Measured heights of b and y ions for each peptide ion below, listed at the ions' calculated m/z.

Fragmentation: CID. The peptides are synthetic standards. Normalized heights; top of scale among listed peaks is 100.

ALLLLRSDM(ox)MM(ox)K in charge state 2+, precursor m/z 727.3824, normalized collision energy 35
(294.148,8.2) y2
(298.213,9.7) b3
(384.261,5.3) b7²⁺
(411.297,8.4) b4
(425.189,5.8) y3
(515.292,9.2) b9²⁺
(522.238,9.2) y8²⁺
(524.381,9.0) b5
(572.224,44.1) y4
(580.812,17.6) b10²⁺
(635.322,28.0) y10²⁺
(654.330,12.4) b11²⁺
(680.482,35.0) b6
(687.251,20.0) y5
(691.864,16.1) y11²⁺
(767.514,10.2) b7
(774.283,15.0) y6
(882.541,100.0) b8
(930.384,16.2) y7
(1029.576,30.2) b9
(1043.468,14.2) y8
(1156.552,6.1) y9
(1160.617,23.0) b10
(1269.636,2.8) y10
(1307.652,25.9) b11

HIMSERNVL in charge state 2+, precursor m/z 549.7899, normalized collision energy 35
(231.170,0.2) y2
(235.115,0.1) b4²⁺
(251.150,33.9) b2
(251.161,33.9) y4²⁺
(345.213,0.1) y3
(359.198,0.1) y6²⁺
(377.687,0.8) b6²⁺
(382.191,2.4) b3
(424.718,0.3) y7²⁺
(434.708,7.3) b7²⁺
(469.223,0.8) b4
(481.260,0.6) y8²⁺
(484.243,43.3) b8²⁺
(501.314,4.1) y4
(598.265,1.4) b5
(630.357,2.2) y5
(717.389,18.6) y6
(754.366,0.8) b6
(848.429,100.0) y7
(868.409,1.2) b7
(961.514,15.7) y8
(967.478,0.7) b8

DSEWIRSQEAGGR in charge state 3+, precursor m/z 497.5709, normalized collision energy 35
(175.119,3.4) y1
(203.066,6.1) b2
(232.140,0.7) y2
(245.124,0.8) y5²⁺
(289.162,9.8) y3
(309.154,0.8) y6²⁺
(332.109,9.5) b3
(352.670,4.1) y7²⁺
(360.199,19.0) y4
(394.190,7.5) b6²⁺
(430.720,100.0) y8²⁺
(437.706,2.5) b7²⁺
(487.262,24.1) y9²⁺
(489.242,11.2) y5
(501.736,2.6) b8²⁺
(518.188,17.7) b4
(566.257,12.2) b9²⁺
(580.302,96.8) y10²⁺
(601.775,7.4) b10²⁺
(617.300,1.7) y6
(630.286,1.3) b11²⁺
(631.272,13.7) b5
(644.823,31.5) y11²⁺
(658.797,0.7) b12²⁺
(688.339,2.0) y12²⁺
(704.332,5.8) y7
(787.373,3.4) b6
(860.433,0.1) y8
(874.405,0.6) b7
(973.517,0.5) y9
(1002.464,0.8) b8
(1131.506,0.1) b9

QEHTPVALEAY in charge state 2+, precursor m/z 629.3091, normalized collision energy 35
(182.081,5.8) y1
(253.118,17.1) y2
(258.108,0.4) b2
(297.138,0.3) b5²⁺
(382.161,8.6) y3
(382.190,8.6) b7²⁺
(395.167,0.8) b3
(438.732,9.8) b8²⁺
(495.245,8.6) y4
(496.215,5.2) b4
(500.759,0.9) y9²⁺
(503.254,51.7) b9²⁺
(538.772,100.0) b10²⁺
(565.280,1.6) y10²⁺
(566.282,8.7) y5
(593.268,0.9) b5
(665.350,0.6) y6
(692.336,12.4) b6
(762.403,3.2) y7
(763.373,14.5) b7
(863.451,1.0) y8
(876.457,30.2) b8
(1000.510,0.1) y9
(1005.500,26.1) b9
(1076.537,7.8) b10
(1129.552,0.2) y10

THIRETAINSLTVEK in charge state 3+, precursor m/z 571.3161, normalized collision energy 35
(188.116,0.5) y3²⁺
(238.639,0.9) y4²⁺
(239.114,7.0) b2
(254.653,1.0) b4²⁺
(276.155,2.4) y2
(295.181,1.8) y5²⁺
(319.174,1.3) b5²⁺
(352.198,2.9) b3
(369.698,5.4) b6²⁺
(375.224,3.6) y3
(395.719,3.5) y7²⁺
(405.217,17.4) b7²⁺
(452.261,6.3) y8²⁺
(461.759,20.9) b8²⁺
(476.271,6.6) y4
(508.299,4.7) b4
(518.780,15.5) b9²⁺
(538.303,12.3) y10²⁺
(562.296,100.0) b10²⁺
(589.356,7.7) y5
(618.838,5.6) b11²⁺
(637.342,3.3) b5
(669.362,6.3) b12²⁺
(676.388,16.3) y6
(680.875,11.1) y12²⁺
(718.896,10.4) b13²⁺
(737.417,43.7) y13²⁺
(738.389,5.9) b6
(783.418,16.6) b14²⁺
(790.430,24.8) y7
(809.426,12.6) b7
(903.515,4.8) y8
(922.510,4.9) b8
(974.552,1.9) y9
(1036.553,0.1) b9
(1075.599,0.1) y10
(1204.642,0.1) y11
(1236.670,0.2) b11